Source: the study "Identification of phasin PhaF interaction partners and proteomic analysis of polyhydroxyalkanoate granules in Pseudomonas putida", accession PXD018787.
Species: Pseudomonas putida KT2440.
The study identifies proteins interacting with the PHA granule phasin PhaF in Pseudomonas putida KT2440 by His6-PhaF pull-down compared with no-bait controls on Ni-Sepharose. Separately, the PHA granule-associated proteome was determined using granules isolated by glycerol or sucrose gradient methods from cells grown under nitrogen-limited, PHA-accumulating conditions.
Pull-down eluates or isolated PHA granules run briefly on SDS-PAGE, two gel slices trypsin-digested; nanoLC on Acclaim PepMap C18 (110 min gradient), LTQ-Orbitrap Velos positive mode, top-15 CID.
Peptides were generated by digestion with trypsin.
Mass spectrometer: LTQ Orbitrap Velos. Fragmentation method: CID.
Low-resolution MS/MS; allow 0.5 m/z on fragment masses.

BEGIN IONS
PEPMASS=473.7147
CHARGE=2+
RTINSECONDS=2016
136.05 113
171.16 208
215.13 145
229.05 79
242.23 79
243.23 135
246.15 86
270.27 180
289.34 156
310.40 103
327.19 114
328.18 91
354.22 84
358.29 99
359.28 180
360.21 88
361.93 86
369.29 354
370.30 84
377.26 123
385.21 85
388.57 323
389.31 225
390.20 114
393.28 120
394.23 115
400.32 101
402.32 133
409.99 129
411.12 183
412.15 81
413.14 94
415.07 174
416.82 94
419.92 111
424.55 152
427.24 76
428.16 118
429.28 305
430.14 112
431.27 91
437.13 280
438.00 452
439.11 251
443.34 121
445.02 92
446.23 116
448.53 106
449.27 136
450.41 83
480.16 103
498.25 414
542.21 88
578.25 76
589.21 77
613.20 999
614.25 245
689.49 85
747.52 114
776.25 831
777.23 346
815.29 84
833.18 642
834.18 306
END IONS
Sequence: LGYDEVHN
Assignment confidence: very strong, 99%
Modifications: none | Mass error: -4.6 ppm | Matched intensity: 45% | Bond coverage: 6 of 7 | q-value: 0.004 | Species: Pseudomonas putida | Measured neutral mass: 945.415 Da | Termini: one end was not made by the enzyme | Stretches of unproven order: H7-N8
Interpreted peaks: 270.27 [y2 +HN]; 369.29 [y3 +V]; 498.25 [y4 +E]; 613.20 [y5 +D]; 776.25 [y6 +Y]; 388.57 [y6²⁺]; 833.18 [y7 +G]; 171.16 [b2 +LG]; 449.27 [b4 +YD]; 578.25 [b5 +E]; 136.05 [immonium Y]; 370.30 [y3 M+1]; 614.25 [y5 M+1]; 777.23 [y6 M+1]; 834.18 [y7 M+1]